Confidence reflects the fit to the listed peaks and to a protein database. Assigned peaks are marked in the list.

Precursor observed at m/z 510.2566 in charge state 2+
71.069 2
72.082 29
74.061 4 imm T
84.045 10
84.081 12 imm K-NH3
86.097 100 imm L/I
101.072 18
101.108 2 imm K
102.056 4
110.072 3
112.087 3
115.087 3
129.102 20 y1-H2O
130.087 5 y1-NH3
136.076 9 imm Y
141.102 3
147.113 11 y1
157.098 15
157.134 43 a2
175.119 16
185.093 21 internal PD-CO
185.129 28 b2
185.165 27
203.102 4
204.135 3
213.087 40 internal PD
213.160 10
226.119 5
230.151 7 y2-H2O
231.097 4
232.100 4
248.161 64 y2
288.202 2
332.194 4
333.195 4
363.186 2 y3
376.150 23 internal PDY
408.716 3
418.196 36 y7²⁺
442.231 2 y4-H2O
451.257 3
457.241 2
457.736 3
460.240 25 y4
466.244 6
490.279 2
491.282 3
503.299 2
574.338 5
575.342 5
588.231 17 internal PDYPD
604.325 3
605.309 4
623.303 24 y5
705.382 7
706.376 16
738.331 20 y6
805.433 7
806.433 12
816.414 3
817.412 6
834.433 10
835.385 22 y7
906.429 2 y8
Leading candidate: IAPDYPDTK
Est. probability: 99%
Modified residues: none
Explained intensity: 66%
Cleavages seen: 8 of 8
From protein: Nucleoside-binding protein (Pden_0528, A1AZE6)
Taxon: Paracoccus denitrificans
Measured neutral mass: 1018.499 Da
Order not shown by the fragments: none

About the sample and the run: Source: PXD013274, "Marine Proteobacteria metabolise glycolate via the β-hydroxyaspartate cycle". The sample was taken from Paracoccus denitrificans PD1222. The sample: strain: PD1222; material: cells; time: mid-exponential phase; extract: SDS lysate, tryptic peptides (SP3). Digestion: trypsin. Instrument: Q Exactive.